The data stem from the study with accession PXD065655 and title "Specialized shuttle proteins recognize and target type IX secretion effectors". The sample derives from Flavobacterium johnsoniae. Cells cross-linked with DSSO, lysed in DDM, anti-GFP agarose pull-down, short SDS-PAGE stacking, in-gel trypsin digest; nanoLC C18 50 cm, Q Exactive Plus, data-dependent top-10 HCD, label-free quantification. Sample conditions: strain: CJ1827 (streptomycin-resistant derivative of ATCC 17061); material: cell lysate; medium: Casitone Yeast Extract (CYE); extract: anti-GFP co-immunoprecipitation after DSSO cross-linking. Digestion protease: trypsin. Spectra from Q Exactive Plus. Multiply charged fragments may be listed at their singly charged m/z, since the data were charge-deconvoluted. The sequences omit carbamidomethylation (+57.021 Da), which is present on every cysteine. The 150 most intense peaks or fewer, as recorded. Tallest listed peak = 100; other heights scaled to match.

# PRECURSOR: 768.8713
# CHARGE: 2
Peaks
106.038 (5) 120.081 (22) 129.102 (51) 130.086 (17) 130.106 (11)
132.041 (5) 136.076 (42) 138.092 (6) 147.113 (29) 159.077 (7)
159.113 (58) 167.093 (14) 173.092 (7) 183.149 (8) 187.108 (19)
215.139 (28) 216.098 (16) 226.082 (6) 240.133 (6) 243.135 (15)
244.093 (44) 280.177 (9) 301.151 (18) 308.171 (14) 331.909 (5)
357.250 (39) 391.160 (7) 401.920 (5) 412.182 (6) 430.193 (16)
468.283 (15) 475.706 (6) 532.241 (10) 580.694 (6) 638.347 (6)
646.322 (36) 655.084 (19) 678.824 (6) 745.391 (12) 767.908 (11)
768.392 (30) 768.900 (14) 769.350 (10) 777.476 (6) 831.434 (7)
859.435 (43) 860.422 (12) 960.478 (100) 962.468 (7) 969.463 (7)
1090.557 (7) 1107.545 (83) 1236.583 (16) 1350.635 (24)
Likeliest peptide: SVNEFTNVCEPLK
Est. probability: 0.99
Modifications: only the fixed ones | Formula: C66H105N17O23S | Precursor error: -0.6 ppm | Intensity explained: 67% | Backbone bonds with an ion: 9 of 12 | Measured neutral mass: 1535.728 Da | Residues whose order the peaks leave open: S1-V2, C9-E10, P11-L12
Fragment matches: [(147.11, "y_1"), (357.25, "y_3"), (646.32, "y_5"), (745.39, "y_6"), (859.44, "y_7"), (960.48, "y_8"), (1107.55, "y_9"), (1236.58, "y_10"), (1350.64, "y_11"), (187.11, "b_2"), (301.15, "b_3"), (430.19, "b_4"), (129.10, "y_1-18"), (130.09, "y_1-17"), (468.28, "y_4-18"), (412.18, "b_4-18"), (159.11, "a_2"), (216.10, "int TN"), (226.08, "int NE-18"), (244.09, "int NE"), (391.16, "int NEF"), (120.08, "imm F"), (130.11, "y_1-18 M+1")]